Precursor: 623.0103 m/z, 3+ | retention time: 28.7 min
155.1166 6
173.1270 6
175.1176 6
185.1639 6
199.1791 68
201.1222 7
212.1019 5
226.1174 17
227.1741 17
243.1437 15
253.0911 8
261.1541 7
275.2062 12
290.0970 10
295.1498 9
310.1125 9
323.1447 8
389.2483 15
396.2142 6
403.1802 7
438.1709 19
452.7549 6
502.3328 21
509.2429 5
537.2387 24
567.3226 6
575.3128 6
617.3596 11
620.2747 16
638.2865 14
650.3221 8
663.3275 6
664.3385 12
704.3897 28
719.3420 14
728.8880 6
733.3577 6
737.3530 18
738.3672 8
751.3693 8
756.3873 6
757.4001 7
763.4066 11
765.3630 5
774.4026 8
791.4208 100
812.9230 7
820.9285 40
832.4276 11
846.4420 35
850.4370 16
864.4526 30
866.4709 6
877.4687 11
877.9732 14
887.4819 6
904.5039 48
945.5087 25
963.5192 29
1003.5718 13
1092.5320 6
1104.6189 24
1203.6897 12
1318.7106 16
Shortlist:
* LLGAGHDVTVISSDLNKK (0.99)
PTMs: none
Cleavages seen: 13 of 17
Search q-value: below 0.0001
Precursor neutral mass: 1866.009 Da
Residues the ladder does not order: G3-H6
Peak annotations:
155.1166 6 none
173.1270 6 internal VT-CO
175.1176 6 none
185.1639 6 none
199.1791 68 a2
201.1222 7 internal VT
212.1019 5 none
226.1174 17 none
227.1741 17 b2
243.1437 15 internal NK
253.0911 8 internal HD
261.1541 7 none
275.2062 12 y2
290.0970 10 internal SSD
295.1498 9 none
310.1125 9 internal GHD
323.1447 8 internal GAGH
389.2483 15 y3
396.2142 6 y7²⁺
403.1802 7 internal ISSD
438.1709 19 none
452.7549 6 y8²⁺
502.3328 21 y4
509.2429 5 none
537.2387 24 none
567.3226 6 none
575.3128 6 none
617.3596 11 y5
620.2747 16 none
638.2865 14 none
650.3221 8 none
663.3275 6 none
664.3385 12 b7
704.3897 28 y6
719.3420 14 none
728.8880 6 none
733.3577 6 none
737.3530 18 none
738.3672 8 none
751.3693 8 none
756.3873 6 none
757.4001 7 none
763.4066 11 b8
765.3630 5 none
774.4026 8 none
791.4208 100 y7
812.9230 7 none
820.9285 40 y16²⁺
832.4276 11 none
846.4420 35 b9-H2O
850.4370 16 none
864.4526 30 b9
866.4709 6 none
877.4687 11 y17²⁺
877.9732 14 y17²⁺ isotope
887.4819 6 y8-NH3
904.5039 48 y8
945.5087 25 b10-H2O
963.5192 29 b10
1003.5718 13 y9
1092.5320 6 none
1104.6189 24 y10
1203.6897 12 y11
1318.7106 16 y12

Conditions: The sample is from Flavobacterium johnsoniae UW101. Experimental condition: strain: UW101; material: soluble fraction; extract: SDS-PAGE gel bands, trypsin digest. Protein digestion was performed with trypsin. MS used: Orbitrap Fusion Lumos.